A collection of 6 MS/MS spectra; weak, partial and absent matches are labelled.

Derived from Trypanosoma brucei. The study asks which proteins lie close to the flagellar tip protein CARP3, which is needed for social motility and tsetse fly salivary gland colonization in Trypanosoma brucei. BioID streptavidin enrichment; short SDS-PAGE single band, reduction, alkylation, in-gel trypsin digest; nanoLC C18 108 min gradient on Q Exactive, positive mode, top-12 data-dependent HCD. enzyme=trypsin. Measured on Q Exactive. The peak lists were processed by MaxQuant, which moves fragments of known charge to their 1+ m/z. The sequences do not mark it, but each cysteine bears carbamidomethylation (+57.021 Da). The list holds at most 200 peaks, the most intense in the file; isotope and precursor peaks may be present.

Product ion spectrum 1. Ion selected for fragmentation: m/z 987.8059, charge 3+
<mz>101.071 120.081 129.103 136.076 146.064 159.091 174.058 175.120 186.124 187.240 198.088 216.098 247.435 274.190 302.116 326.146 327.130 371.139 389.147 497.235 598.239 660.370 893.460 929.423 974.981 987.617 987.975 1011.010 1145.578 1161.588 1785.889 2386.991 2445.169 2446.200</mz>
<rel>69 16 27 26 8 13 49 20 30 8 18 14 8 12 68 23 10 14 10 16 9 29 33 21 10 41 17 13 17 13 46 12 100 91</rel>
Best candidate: [Acetyl]-MQSQPDNVAYPMELQAVNKDGTVEVR - high
Assigned peaks:
- 101.07: Imm-Q
- 136.08: Imm-Y
- 146.06: a1
- 174.06: b1
- 175.12: y1
- 198.09: int. QS-H2O
- 216.10: int. QS
- 274.19: y2
- 302.12: b2
- 327.13: int. PDN
- 371.14: b3-H2O
- 389.15: b3
- 497.24: int. PDNVA
- 660.37: y6
- 893.46: y16 2+
- 974.98: y17 2+
- 1785.89: y16
- 2445.17: y22

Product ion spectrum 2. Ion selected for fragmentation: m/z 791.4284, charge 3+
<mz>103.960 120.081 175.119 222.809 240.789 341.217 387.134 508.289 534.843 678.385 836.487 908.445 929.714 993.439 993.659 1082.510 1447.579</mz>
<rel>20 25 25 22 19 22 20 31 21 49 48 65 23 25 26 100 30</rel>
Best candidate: VLQVAPVEVLLESSDDGIAYVR - high
Assigned peaks:
- 175.12: y1
- 341.22: b3
- 508.29: y4
- 678.39: y6
- 836.49: b8
- 908.45: y8
- 1082.51: y10

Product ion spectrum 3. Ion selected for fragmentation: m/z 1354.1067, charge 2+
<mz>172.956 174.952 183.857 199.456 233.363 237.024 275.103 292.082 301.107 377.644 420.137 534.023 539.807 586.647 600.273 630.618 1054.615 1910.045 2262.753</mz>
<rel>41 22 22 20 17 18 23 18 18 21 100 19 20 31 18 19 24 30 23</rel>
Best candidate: CMQMLESGSYESIASDLM[Oxidation]QLIER - low; alternatively CMQM[Oxidation]LESGSYESIASDLMQLIER - very low
Assigned peaks under the best match:
- 292.08: b2
- 420.14: b3

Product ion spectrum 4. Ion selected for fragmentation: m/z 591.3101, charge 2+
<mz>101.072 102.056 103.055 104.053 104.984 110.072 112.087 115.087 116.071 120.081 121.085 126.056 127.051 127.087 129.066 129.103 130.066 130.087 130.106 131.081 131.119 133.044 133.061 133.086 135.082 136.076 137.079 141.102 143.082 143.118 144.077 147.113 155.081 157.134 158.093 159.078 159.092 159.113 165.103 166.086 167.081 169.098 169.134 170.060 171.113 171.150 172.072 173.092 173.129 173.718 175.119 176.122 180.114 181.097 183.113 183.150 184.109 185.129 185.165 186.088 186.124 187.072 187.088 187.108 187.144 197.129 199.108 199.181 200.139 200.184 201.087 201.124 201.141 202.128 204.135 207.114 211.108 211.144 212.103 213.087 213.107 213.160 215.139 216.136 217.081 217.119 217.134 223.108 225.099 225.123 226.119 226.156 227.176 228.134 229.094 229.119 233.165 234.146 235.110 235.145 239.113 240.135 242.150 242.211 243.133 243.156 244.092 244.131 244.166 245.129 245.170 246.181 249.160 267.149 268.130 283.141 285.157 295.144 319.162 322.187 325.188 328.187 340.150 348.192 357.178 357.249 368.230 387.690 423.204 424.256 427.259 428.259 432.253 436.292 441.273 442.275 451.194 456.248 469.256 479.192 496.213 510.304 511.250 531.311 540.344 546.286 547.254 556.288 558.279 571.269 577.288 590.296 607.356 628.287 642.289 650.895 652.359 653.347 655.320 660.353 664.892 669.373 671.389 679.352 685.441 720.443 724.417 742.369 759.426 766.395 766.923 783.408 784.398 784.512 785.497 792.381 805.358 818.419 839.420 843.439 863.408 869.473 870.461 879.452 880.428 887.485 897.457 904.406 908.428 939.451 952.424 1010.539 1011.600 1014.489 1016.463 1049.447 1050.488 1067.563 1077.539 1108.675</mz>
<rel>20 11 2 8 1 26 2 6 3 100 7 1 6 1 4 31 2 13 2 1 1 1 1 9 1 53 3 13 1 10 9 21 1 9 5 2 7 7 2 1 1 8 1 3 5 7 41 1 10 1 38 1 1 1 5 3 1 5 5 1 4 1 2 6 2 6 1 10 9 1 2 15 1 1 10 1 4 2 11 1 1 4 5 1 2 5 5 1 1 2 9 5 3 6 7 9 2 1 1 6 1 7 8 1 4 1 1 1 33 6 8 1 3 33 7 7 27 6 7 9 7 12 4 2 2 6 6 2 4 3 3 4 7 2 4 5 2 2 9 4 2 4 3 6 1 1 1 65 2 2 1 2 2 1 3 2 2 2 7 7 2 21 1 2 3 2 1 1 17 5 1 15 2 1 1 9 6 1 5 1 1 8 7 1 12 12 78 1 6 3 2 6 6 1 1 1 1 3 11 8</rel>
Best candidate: NGLNNISFFR - high
Assigned peaks:
- 112.09: Imm-R-NH3
- 120.08: Imm-F
- 121.09: Imm-F isotope
- 143.12: int. GL-CO
- 144.08: a2
- 158.09: y1-NH3
- 171.11: int. GL
- 172.07: b2
- 173.13: int. IS-CO
- 175.12: y1
- 176.12: y1 isotope
- 183.11: int. IS-H2O
- 200.14: int. LN-CO
- 201.12: int. IS
- 202.13: int. IS isotope
- 207.11: int. SF-CO
- 228.13: int. LN
- 229.09: int. NN
- 235.11: int. SF
- 267.15: b3-H2O
- 268.13: b3-NH3
- 285.16: b3
- 295.14: int. FF
- 322.19: y2
- 348.19: int. ISF
- 469.26: y3
- 496.21: b5-NH3
- 556.29: y4
- 669.37: y5
- 766.40: y6-NH3
- 783.41: y6
- 879.45: y7-H2O
- 880.43: y7-NH3
- 897.46: y7
- 1010.54: y8
- 1067.56: y9

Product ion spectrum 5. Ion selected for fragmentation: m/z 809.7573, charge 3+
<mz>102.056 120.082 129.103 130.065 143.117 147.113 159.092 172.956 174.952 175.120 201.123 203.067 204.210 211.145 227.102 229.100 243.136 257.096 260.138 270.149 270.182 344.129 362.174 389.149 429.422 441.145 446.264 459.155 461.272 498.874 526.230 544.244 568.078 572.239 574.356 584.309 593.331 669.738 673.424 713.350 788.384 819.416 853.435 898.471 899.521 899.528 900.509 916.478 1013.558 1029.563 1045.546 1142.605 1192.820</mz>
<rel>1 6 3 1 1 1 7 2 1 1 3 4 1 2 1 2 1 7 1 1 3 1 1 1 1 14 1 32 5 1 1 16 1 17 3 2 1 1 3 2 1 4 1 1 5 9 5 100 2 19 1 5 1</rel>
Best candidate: GVLECVLQTWVENPEVLSGGIK - high
Assigned peaks:
- 102.06: Imm-E
- 129.10: a2
- 147.11: y1
- 159.09: Imm-W
- 270.18: b3
- 461.27: y5
- 574.36: y6
- 673.42: y7
- 899.52: y9
- 1013.56: y10
- 1142.61: y11

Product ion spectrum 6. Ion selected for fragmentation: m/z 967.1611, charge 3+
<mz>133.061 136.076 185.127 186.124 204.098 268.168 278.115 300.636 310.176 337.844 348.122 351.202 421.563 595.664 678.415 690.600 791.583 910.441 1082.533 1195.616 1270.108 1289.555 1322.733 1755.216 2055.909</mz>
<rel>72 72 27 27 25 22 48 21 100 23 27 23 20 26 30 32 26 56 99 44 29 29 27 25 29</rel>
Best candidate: SMEPDPPEQIVPIGTLLTASEGDLVYK - low
Assigned peaks:
- 136.08: Imm-Y
- 310.18: y2
- 348.12: b3
- 910.44: y8
- 1082.53: y10
- 1195.62: y11